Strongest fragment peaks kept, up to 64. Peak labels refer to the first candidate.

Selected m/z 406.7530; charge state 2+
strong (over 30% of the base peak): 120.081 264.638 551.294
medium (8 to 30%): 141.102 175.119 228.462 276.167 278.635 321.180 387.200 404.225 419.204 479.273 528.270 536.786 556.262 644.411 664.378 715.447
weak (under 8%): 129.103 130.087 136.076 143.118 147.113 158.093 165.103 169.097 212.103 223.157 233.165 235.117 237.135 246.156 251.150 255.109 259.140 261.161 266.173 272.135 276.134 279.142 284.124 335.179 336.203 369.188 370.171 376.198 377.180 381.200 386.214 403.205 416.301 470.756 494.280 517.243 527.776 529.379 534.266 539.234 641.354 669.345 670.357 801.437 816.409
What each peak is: a2 141.10 | y1-NH3 158.09 | b2 169.10 | y1 175.12 | b3 284.12 | y3 416.30 | y4 529.38 | y5 644.41 | y6 715.45
Top hit: PADLLKR - 0.95
Mods: none; Chemical formula: C36H65N11O10; Theoretical neutral mass: 811.4916 Da; Error: -0.2 ppm; Share of listed intensity explained: 16%; Cleavages seen: 5 of 6; From protein: DNA-dependent protein kinase catalytic subunit (PRKDC, P78527); Taxon: Homo sapiens; Measured neutral mass: 811.491 Da

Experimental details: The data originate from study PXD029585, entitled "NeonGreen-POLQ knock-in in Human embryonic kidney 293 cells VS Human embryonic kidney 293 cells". In terms of species, the sample is from Homo sapiens. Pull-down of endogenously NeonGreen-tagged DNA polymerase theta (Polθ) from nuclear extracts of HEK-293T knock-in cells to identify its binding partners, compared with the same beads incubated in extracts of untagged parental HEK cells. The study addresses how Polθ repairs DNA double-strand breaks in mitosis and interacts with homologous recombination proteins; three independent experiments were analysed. Sample conditions: strain: HEK-293T; material: nuclear extract; extract: mNeonGreen-Trap immunoprecipitation. Peptides were produced with trypsin as the protease. Setup: Orbitrap Exploris 480, HCD.